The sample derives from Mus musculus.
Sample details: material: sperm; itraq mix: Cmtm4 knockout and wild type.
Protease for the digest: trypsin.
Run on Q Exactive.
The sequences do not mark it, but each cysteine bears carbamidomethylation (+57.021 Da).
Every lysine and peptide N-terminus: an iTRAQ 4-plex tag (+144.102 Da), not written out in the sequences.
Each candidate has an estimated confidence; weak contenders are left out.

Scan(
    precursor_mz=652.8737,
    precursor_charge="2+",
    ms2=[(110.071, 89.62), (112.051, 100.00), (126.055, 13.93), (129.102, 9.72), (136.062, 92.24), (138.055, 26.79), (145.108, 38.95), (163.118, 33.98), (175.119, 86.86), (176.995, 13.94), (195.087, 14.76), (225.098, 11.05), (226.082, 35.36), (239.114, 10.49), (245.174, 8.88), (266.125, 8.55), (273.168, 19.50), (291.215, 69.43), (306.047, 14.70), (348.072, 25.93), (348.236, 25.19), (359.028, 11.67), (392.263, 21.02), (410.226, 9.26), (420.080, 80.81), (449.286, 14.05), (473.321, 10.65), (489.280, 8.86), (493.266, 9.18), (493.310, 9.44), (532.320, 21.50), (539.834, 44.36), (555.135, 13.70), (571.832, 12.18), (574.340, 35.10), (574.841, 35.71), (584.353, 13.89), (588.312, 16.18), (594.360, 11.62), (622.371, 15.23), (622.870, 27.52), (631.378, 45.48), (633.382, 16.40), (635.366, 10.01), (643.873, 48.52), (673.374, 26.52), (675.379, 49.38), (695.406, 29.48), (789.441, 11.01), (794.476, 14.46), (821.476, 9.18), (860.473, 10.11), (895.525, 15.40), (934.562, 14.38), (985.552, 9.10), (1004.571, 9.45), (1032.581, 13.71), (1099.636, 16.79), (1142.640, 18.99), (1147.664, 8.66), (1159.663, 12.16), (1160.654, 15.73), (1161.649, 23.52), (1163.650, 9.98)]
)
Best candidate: QHTVTTTTK
Probability correct: 0.99
Could also be: none
Modified residues: only the fixed ones; Precursor mass error: -0.8 ppm; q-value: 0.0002; Species: Mus musculus; Measured neutral mass: 1303.733 Da; Order taken from the database: none
Marked peaks: imm(H) 110.071 | tag ion 145.108 | a1 245.174 | b1 273.168 | y1 291.215 | y2 392.263 | b2 410.226 | b3-H2O 493.266 | y3 493.310 | y4 594.360 | parent-H2O++ 643.873 | y5 695.406 | y6 794.476 | y7 895.525 | y8 1032.581